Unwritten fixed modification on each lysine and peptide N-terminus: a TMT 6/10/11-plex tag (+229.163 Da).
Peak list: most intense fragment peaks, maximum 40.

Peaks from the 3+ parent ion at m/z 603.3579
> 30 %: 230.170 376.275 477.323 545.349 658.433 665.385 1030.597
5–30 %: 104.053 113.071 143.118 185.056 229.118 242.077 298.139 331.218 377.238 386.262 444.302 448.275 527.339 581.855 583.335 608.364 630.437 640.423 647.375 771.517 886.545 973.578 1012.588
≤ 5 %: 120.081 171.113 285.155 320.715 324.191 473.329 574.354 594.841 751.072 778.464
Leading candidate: TLTIIDSGIGMTK (0.99)
Calculated mass: 1807.0531 Da
Bonds covered: 12 of 12
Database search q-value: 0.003
Precursor neutral mass: 1807.052 Da
Interpreted peaks:
y1	376.275
y2	477.323
y3	608.364
y4	665.385
y5	778.464
b1	331.218
b2	444.302
b3	545.349
b4	658.433
b5	771.517
b6	886.545
b7	973.578
b8	1030.597
y4-H2O	647.375
y4-H2O^2+	324.191
b3-H2O	527.339
b4-H2O	640.423
b8-H2O	1012.588
a4	630.437
int. GI-CO	143.118
int. GI	171.113
int. ID	229.118
immonium M	104.053
tag ion	230.170

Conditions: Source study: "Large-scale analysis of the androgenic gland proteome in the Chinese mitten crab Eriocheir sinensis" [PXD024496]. Sample organism: Eriocheir sinensis. The sample: material: androgenic gland. The digesting enzyme was trypsin. Spectra from Q Exactive HF, fragmentation method HCD.